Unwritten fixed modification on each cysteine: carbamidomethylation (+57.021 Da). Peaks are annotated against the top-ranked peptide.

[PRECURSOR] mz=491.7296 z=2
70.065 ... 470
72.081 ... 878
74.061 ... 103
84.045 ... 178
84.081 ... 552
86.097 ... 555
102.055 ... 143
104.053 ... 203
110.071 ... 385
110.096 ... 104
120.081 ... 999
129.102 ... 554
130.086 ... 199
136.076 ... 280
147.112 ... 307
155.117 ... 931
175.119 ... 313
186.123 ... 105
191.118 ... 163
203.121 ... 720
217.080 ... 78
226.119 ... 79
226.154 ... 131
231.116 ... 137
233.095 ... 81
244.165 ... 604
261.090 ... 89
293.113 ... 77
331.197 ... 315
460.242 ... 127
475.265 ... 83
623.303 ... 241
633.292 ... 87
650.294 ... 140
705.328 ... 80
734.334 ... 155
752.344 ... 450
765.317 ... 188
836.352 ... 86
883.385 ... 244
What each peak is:
  147.11 y1 +K
  244.17 y2 +P
  331.20 y3 +S
  460.24 y4 +E
  623.30 y5 +Y
  752.34 y6 +E
  883.39 y7 +M
  231.12 b2 +VM
  836.35 b7
  129.10 y1-H2O
  130.09 y1-NH3
  226.15 y2-H2O
  734.33 y6-H2O
  203.12 a2
  217.08 int ES
  233.10 int ME-CO
  261.09 int ME
  293.11 int EY
  70.07 imm P
  72.08 imm V
  84.05 imm E-H2O
  84.08 imm K-NH3
  102.06 imm E
  104.05 imm M
  136.08 imm Y
Interpretation: VMEYESPK
Certainty: 99%
Other candidates: none close
Precursor error: -3.1 ppm | Explained intensity: 63% | Cleavages seen: 7 of 7 | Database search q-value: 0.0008 | Organism: Mytilus edulis | Stretches of unproven order: none

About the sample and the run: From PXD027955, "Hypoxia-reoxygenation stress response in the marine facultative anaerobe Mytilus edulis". The biological source of the sample is Mytilus edulis. The sample: material: digestive gland mitochondria; extract: phosphoprotein enrichment; treatment: hypoxia-reoxygenation (10 min anoxia, 15 min reoxygenation). enzyme=trypsin. The mass spectrometer used for acquisition was Q Exactive.